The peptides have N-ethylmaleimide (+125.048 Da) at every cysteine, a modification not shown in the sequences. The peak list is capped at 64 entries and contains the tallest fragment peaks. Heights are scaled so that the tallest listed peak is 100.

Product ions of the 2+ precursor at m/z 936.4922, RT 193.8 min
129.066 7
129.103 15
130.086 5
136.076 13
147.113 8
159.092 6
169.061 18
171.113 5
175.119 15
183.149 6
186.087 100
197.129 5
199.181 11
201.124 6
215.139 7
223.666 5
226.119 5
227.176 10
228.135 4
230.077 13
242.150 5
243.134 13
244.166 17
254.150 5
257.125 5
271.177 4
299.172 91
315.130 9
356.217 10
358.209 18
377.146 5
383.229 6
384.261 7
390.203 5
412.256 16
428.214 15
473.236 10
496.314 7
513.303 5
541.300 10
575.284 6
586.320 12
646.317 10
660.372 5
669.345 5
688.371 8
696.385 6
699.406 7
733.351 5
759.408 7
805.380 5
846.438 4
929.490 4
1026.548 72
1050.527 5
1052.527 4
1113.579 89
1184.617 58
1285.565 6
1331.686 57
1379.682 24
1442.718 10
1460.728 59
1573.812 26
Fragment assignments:
mz,ion
147.11,y1+ +K
244.17,y2+ +P
358.21,y3+ +N
473.24,y4+ +D
586.32,y5+ +L
699.41,y6+ +L
929.49,y8+ +TE
1026.55,y9+ +P
1113.58,y10+ +S
1184.62,y11+ +A
1331.69,y12+ +F
1460.73,y13+ +E
1573.81,y14+ +I
186.09,b2+ +GQ
299.17,b3+ +I
412.26,b4+ +I
541.30,b5+ +E
688.37,b6+ +F
759.41,b7+ +A
846.44,b8+ +S
129.10,y1-H2O+
130.09,y1-NH3+
1442.72,y13-H2O+
169.06,b2-NH3+
271.18,a3+
384.26,a4+
513.30,a5+
660.37,a6+
199.18,int. II-CO
215.14,int. IE-CO
227.18,int. II
230.08,int. DN
242.15,int. QI
243.13,int. IE
356.22,int. IIE
390.20,int. IEF
669.35,int. PTELLD
Top candidate: GQIIEFASPTELLDNPK [high]
Modifications: none
Mass error: +1.2 ppm
Cleavages seen: 14 of 16
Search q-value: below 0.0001
Measured neutral mass: 1870.970 Da
Order taken from the database: G1-Q2, T10-E11

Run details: The specimen is from Drosophila melanogaster. Experimental condition: strain: S2R+; material: cells; genotype: control knockdown (lacZ dsRNA). Digest: trypsin. Setup: Q Exactive Plus, HCD.